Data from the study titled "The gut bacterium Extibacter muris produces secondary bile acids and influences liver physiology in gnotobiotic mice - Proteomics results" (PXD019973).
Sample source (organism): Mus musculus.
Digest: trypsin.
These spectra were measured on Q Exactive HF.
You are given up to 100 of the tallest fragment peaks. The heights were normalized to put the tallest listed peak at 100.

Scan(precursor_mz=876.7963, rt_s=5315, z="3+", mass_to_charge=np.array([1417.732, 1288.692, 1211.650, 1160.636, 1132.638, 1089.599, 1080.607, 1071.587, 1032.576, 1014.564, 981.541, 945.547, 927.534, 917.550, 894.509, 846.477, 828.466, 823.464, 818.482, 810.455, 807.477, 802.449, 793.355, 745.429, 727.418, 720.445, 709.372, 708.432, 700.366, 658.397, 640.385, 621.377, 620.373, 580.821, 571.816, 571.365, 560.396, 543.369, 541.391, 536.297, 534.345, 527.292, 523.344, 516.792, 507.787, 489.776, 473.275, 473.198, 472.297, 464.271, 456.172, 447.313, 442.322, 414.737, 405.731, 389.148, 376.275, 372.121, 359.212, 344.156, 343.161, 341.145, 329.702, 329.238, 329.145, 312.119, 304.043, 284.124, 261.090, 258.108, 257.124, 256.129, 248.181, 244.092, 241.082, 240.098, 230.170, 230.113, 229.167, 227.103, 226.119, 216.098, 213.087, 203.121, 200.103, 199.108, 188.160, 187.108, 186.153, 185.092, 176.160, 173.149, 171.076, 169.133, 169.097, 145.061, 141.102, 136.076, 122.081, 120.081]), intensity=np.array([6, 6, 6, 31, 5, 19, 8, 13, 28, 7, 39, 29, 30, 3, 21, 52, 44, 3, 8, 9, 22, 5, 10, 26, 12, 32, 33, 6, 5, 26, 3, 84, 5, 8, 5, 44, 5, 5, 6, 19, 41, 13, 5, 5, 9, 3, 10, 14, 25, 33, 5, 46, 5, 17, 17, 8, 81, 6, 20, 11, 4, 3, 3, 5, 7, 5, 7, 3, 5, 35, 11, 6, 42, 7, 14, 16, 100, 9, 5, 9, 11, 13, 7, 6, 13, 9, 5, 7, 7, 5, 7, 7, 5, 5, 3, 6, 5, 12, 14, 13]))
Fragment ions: internal SG = 145.061 | internal VS-H2O = 169.097 | internal VS = 187.108 | internal AQ = 200.103 | internal SGA = 216.098 | internal QE-CO = 230.113 | intact tag = 230.170 | internal QE-H2O = 240.098 | internal GAQ = 257.124 | internal QE = 258.108 | internal EM = 261.090 | internal AQE = 329.145 | internal SGAQ = 344.156 | b1 = 359.212 | y1 = 376.275 | internal QEM = 389.148 | y2 = 447.313 | b2 = 472.297 | y3 = 534.345 | a3 = 543.369 | b3 = 571.365 | y4 = 621.377 | b4-H2O = 640.385 | b4 = 658.397 | y5 = 720.445 | b5-H2O = 727.418 | b5 = 745.429 | y6 = 807.477 | a6 = 818.482 | b6-H2O = 828.466 | b6 = 846.477 | y7 = 894.509 | a7 = 917.550 | b7-H2O = 927.534 | b7 = 945.547 | y8 = 981.541 | b8-H2O = 1014.564 | b8 = 1032.576 | b9-H2O = 1071.587 | y9 = 1080.607 | b9 = 1089.599 | a10 = 1132.638 | b10 = 1160.636 | y10 = 1211.650 | b11 = 1288.692 | b12 = 1417.732
First choice: [TMT6plex]-ELVSSTVSGAQEMVSSSVSSAK[TMT6plex]
Confidence: confident, 99%
Chemical formula: C104[13C]8H192N26[15N]2O41S; Precursor error: -2.2 ppm; Intensity explained: 68%; Bonds covered: 21 of 21; From protein: Perilipin-3 (Plin3, Q9DBG5); Location: 123-144; Organism: Mus musculus; Measured neutral mass: 2627.367 Da; Residues whose order the peaks leave open: none